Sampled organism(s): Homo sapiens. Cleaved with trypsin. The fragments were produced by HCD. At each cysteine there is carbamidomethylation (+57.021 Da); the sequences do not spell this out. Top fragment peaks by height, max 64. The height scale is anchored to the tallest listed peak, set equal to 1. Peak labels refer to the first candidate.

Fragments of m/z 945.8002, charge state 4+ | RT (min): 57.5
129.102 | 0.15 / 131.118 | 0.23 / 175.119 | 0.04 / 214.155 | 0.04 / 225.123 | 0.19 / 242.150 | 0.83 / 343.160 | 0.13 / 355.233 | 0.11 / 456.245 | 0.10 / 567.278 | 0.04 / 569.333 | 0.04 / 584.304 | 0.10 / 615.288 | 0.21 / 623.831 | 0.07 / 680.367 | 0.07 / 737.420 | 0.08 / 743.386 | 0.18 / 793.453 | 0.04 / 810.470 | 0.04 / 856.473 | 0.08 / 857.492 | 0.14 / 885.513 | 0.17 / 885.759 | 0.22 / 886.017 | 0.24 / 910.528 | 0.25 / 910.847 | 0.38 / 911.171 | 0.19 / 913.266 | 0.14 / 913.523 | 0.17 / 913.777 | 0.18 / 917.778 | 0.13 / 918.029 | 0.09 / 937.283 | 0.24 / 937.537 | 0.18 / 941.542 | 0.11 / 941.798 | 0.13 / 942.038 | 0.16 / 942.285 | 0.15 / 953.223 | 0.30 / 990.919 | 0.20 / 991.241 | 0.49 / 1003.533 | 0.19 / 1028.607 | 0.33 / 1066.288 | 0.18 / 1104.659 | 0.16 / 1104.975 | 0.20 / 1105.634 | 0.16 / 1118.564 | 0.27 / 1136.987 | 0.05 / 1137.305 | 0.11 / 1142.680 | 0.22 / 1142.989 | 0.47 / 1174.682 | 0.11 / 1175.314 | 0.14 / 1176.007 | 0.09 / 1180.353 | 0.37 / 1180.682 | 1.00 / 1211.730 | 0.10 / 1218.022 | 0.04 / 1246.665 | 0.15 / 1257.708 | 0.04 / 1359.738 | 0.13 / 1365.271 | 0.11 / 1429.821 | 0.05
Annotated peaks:
175.119	y1 +R
615.288	y4 +YYN
743.386	y5 +K
856.473	y6 +L
1003.533	y7 +F
1118.564	y8 +D
1246.665	y9 +K
623.831	y9++
1359.738	y10 +L
680.367	y10++
793.453	y12++ +LL
857.492	y13++ +Q
1365.271	y21++
910.528	y21+++
953.223	y22+++ +K
990.919	y23+++ +I
1028.607	y24+++ +L
1066.288	y25+++ +L
1104.659	y26+++ +D
1180.353	y28+++ +LN
885.513	y28++++
242.150	b2 +LQ
355.233	b3 +L
584.304	b5 +ND
810.470	b7 +LL
225.123	b2-NH3
567.278	b5-NH3
214.155	a2
941.542	precursor-NH3++++
343.160	internal LND
456.245	internal LNDL
885.759	y28++++ 13C
886.017	y28++++ 13C2
941.798	precursor-NH3++++ 13C
1180.682	y28+++ 13C
Best hit: LQLNDLLIKPVQRIMKYQLLLKDFLKYYNR
Reliability: confident, 99%
PTMs: none | Calculated mass: 3779.1688 Da | Mass error: +0.8 ppm | Cleavages seen: 18 of 29 | From protein: Rho guanine nucleotide exchange factor 25 (ARHGEF25, Q86VW2) | Species: Homo sapiens | Measured neutral mass: 3779.172 Da